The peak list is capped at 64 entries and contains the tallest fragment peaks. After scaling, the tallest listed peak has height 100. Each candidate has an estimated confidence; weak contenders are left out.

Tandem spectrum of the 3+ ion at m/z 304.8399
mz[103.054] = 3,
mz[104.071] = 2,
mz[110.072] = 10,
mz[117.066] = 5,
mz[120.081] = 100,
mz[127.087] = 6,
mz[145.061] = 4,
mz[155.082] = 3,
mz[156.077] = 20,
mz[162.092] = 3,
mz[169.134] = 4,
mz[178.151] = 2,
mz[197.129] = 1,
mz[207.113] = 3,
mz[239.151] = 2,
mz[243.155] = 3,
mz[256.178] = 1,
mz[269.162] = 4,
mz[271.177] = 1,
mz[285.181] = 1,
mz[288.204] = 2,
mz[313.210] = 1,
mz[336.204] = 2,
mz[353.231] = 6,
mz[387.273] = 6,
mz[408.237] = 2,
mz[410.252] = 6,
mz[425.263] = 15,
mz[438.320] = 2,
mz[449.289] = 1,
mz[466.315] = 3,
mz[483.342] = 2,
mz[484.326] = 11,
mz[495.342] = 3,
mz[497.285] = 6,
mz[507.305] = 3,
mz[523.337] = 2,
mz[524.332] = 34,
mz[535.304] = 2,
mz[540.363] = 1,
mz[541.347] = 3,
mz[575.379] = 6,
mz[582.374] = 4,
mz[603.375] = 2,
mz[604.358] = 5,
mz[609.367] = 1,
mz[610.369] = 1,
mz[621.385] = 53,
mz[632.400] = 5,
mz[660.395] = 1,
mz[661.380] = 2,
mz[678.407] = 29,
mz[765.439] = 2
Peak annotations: 156.077: y1+ +H, 269.162: y2+ +L, 425.263: y3+ +R, 524.332: y4+ +V, 621.385: y5+ +P, 678.407: y6+ +G, 765.439: y7+ +S, 408.237: y3-NH3+, 507.305: y4-NH3+, 604.358: y5-NH3+, 661.380: y6-NH3+, 207.113: a2+, 117.066: int SG-CO, 127.087: int GP-CO, 145.061: int SG, 155.082: int GP, 169.134: int PV-CO, 197.129: int PV, 256.178: int VR, 353.231: int PVR, 410.252: int GPVR, 466.315: int PVRL, 110.072: immonium H, 120.081: immonium F
Top hit: FSGPVRLH - 99%
PTMs: none
Precursor mass error: +0.1 ppm
Intensity explained: 80%
Cleavages seen: 7 of 7
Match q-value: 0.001
Protein: Oxysterol-binding protein-related protein 3 (OSBPL3, Q9H4L5)
Protein positions: 295-302
Organism: Homo sapiens
Observed mass: 911.498 Da
Residues the ladder does not order: none

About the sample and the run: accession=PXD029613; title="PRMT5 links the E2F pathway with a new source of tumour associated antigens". Organism(s): Homo sapiens. Sample details: strain: HCT116; material: colon cancer cells. No digest: the peptides were measured without adding a protease. The mass spectrometer used for acquisition was Orbitrap Fusion Lumos.